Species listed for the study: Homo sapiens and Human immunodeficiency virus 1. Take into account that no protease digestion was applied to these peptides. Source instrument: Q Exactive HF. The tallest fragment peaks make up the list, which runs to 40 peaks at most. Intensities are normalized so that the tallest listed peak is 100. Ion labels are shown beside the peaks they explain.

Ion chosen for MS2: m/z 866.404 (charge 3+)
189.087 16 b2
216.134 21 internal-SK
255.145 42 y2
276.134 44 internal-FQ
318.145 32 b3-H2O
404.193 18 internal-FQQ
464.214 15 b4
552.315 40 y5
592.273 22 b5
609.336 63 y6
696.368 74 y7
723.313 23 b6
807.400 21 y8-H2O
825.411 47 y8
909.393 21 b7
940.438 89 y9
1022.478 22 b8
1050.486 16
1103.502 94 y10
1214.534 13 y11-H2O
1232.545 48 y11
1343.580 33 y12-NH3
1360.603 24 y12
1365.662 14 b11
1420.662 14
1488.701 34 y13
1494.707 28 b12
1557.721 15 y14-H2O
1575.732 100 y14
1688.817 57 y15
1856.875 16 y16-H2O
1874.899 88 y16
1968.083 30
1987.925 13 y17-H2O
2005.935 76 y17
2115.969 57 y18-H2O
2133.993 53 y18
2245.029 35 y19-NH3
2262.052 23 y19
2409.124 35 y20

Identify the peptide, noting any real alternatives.
1. STFQQMWISKQEYDESGPSIVH: 99%